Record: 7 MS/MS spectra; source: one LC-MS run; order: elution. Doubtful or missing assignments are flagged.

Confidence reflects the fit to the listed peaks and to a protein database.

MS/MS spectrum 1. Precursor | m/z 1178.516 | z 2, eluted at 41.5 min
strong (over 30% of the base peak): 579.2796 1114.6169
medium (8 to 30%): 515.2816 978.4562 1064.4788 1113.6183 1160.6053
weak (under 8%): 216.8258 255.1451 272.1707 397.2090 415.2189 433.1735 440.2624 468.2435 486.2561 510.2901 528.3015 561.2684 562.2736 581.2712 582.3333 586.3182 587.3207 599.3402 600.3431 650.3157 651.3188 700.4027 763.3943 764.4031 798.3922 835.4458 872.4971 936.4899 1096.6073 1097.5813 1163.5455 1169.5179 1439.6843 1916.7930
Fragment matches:
272.1707 y_2
440.2624 y_4
1439.6843 y_18
798.3922 y_19(2+)
978.4562 y_23(2+)
1064.4788 y_25(2+)
1916.7930 b_23
255.1451 y_2-NH3
1169.5179 precursor-H2O(2+)
Top candidate: (ac)-ADGDSGSERGGGGGGGGGPGGFQPAPR
Estimated confidence: 0.60
Not ruled out: another sequence or form (prob. 0.40)
Neutral mass: 2355.017 Da

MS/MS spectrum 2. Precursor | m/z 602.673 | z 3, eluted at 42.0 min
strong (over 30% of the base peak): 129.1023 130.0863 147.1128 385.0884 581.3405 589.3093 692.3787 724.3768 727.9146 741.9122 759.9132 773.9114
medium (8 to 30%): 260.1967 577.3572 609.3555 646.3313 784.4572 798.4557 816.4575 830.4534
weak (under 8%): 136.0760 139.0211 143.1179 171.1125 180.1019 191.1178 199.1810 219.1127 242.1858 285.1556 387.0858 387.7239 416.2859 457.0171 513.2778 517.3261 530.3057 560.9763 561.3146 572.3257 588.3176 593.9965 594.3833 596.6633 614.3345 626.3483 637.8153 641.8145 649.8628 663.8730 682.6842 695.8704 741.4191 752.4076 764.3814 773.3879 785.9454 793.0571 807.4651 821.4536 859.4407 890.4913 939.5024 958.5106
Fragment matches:
147.1128 y_1
260.1967 y_2
416.2859 y_4
609.3555 y_11(2+)
219.1127 b_2
589.3093 b_5
646.3313 b_11(2+)
695.8704 b_12(2+)
724.3768 b_13(2+)
773.9114 b_14(2+)
830.4534 b_15(2+)
129.1023 y_1-H2O
130.0863 y_1-NH3
242.1858 y_2-H2O
577.3572 y_11-CH4SO(2+)
785.9454 y_14-NH3(2+)
637.8153 b_11-NH3(2+)
821.4536 b_15-H2O(2+)
191.1178 a_2
561.3146 a_5
581.3405 precursor-CH4SO(3+)
143.1179 int AV-CO
171.1125 int AV
Top candidate: FAVRDM(ox)RQTVAVGVIK
Estimated confidence: 0.90
Modified residues: oxidation on M6
Calculated mass: 1804.9982 Da
Bonds covered: 7 of 15
Neutral mass: 1804.997 Da

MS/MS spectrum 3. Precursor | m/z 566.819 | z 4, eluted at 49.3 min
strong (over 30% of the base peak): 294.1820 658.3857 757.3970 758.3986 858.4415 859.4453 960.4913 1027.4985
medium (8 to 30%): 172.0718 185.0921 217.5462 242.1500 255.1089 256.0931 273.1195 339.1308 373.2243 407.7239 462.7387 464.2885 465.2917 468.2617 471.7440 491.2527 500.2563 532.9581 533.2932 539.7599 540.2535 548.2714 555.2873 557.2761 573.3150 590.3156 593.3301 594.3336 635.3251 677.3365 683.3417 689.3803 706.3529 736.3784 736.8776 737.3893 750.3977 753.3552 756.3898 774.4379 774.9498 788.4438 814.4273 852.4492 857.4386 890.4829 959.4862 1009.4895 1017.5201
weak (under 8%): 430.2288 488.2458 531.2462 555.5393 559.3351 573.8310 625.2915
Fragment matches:
590.3156 y_5
689.3803 y_6
852.4492 y_7
468.2617 b_8(2+)
658.3857 b_12(2+)
788.4438 b_14(2+)
Top candidate: GSLRVREHPILGPYVQDLSK
Estimated confidence: 0.90
Modified residues: none
Calculated mass: 2263.2437 Da
Bonds covered: 5 of 19
Neutral mass: 2263.247 Da
Looks chimeric with: NGTTYEGIFK/2 at m/z 565.28, with b_2 172.0718, b_3 273.1195, y_2 294.1820, y_4 464.2885, y_5 593.3301, y_6 756.3898, y_7 857.4386

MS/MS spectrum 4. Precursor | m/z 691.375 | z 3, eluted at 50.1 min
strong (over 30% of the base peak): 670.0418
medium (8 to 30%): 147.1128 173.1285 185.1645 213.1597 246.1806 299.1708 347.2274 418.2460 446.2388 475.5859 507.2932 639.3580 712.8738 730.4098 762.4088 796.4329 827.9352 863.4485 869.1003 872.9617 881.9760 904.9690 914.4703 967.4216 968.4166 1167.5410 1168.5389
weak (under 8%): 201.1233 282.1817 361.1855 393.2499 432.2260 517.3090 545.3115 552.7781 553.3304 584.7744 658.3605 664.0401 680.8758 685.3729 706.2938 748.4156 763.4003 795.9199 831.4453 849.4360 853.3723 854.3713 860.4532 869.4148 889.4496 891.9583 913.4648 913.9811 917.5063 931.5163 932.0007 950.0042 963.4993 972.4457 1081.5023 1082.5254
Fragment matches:
147.1128 y_1
246.1806 y_2
347.2274 y_3
553.3304 b_11(2+)
639.3580 b_13(2+)
712.8738 b_14(2+)
762.4088 b_15(2+)
827.9352 b_16(2+)
863.4485 b_17(2+)
913.9811 b_18(2+)
963.4993 b_19(2+)
201.1233 y_4-NH3(2+)
904.9690 b_18-H2O(2+)
670.0418 precursor-CH4SO(3+)
685.3729 precursor-H2O(3+)
282.1817 int LPA
299.1708 int AAGV
Top candidate: GRLNRLPAAGVGDM(ox)VMATVK
Estimated confidence: 0.90
Modified residues: oxidation on M14
Calculated mass: 2071.1030 Da
Bonds covered: 8 of 19
Neutral mass: 2071.103 Da

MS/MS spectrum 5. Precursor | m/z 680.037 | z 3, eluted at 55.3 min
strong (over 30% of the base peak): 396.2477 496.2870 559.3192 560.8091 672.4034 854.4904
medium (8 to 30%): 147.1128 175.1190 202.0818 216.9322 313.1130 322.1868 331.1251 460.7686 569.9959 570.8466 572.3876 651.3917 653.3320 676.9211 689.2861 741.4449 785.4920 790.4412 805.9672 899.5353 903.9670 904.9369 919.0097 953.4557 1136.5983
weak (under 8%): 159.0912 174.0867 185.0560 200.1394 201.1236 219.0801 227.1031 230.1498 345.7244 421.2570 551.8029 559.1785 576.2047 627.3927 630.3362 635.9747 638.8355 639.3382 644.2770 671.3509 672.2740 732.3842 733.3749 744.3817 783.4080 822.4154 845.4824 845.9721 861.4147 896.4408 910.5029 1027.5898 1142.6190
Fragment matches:
147.1128 y_1
572.3876 y_5
570.8466 y_10(2+)
627.3927 y_11(2+)
676.9211 y_12(2+)
741.4449 y_13(2+)
805.9672 y_14(2+)
854.4904 y_15(2+)
569.9959 y_15(3+)
919.0097 y_16(2+)
202.0818 b_2
331.1251 b_3
845.4824 y_15-H2O(2+)
845.9721 y_15-NH3(2+)
910.5029 y_16-NH3(2+)
185.0560 b_2-NH3
313.1130 b_3-H2O
174.0867 a_2
Top candidate: NSEPEEVIPSRLDIRVGK
Estimated confidence: 0.99
Modified residues: none
Calculated mass: 2037.0855 Da
Bonds covered: 9 of 17
Neutral mass: 2037.089 Da
Looks chimeric with: MSDQNIIPSVTR/2 at m/z 680.85, with y_1 175.1190, b_2 219.0801, y_5 559.3192, b_5 576.2047, y_6 672.4034, y_7 785.4920, y_8 899.5353, y_9 1027.5898, y_10 1142.6190

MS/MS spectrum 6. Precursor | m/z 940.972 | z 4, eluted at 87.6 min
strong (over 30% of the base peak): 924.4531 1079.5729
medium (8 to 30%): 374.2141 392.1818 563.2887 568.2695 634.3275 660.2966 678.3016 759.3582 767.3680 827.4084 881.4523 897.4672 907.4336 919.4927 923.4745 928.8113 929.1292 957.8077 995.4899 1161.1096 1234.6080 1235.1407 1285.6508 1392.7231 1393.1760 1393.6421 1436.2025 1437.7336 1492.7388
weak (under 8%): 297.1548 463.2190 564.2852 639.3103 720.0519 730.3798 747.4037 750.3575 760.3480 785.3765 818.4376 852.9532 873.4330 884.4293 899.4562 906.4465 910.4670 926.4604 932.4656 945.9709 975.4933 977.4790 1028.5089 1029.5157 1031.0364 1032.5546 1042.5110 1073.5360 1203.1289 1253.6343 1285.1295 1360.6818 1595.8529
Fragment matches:
563.2887 y_5
634.3275 y_6
747.4037 y_7
374.2141 y_7(2+)
818.4376 y_8
919.4927 y_9
852.9532 y_15(2+)
910.4670 y_16(2+)
1031.0364 y_19(2+)
1079.5729 y_20(2+)
720.0519 y_20(3+)
1161.1096 y_21(2+)
1234.6080 y_22(2+)
1285.1295 y_23(2+)
928.8113 y_26(3+)
1436.2025 y_27(2+)
957.8077 y_27(3+)
1492.7388 y_28(2+)
995.4899 y_28(3+)
1028.5089 y_29(3+)
392.1818 b_3
463.2190 b_4
678.3016 b_6
977.4790 b_9
730.3798 y_7-NH3
660.2966 b_6-H2O
759.3582 b_7-H2O
760.3480 b_7-NH3
873.4330 b_8-NH3
1073.5360 b_11-H2O
Top candidate: DLYANTVLSGGTTM(ox)YPGIADRMQKEITALAPSTMK
Estimated confidence: 0.50
Not ruled out: DLYANTVLSGGTTM(ox)YPGLADRMQKEITALAPSTMK (prob. 0.50)
The I/L forms fit the peaks equally well.
Neutral mass: 3759.859 Da

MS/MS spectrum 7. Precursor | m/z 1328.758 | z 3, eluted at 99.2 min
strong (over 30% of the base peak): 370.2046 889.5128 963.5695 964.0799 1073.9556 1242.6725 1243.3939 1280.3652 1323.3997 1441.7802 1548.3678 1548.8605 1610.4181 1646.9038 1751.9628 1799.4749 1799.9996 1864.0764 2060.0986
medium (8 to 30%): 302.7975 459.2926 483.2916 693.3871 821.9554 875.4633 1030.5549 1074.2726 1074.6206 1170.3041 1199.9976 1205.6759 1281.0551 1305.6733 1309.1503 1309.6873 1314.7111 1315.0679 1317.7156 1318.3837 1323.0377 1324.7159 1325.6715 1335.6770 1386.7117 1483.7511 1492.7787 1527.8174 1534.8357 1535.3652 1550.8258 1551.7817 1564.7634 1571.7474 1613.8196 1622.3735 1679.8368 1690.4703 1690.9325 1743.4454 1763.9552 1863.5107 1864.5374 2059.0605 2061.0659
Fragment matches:
459.2926 y_4
693.3871 y_6
889.5128 y_8
963.5695 y_17(2+)
1205.6759 y_32(3+)
370.2046 b_3
483.2916 b_4
2059.0605 b_18
1548.3678 b_27(2+)
1799.4749 y_32-NH3(2+)
1863.5107 y_33-NH3(2+)
1548.8605 b_14-NH3
Top candidate: LQQLPADFGRLVNLQHLDLLNNRLVTLPVSFAQLK
Estimated confidence: 0.60
Not ruled out: another sequence or form (prob. 0.40)
Neutral mass: 3983.252 Da

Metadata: Sample origin: Mus musculus. Recorded for this sample: strain: NRAS-mutated mouse melanoma cells; material: cultured melanoma cells; medium: HAM F-12 with 10% fetal bovine serum; extract: anti-ARAF immunoprecipitation, on-bead tryptic digest. Peptides were produced with trypsin as the protease. The spectra come from Q Exactive HF-X, and fragmentation was by HCD.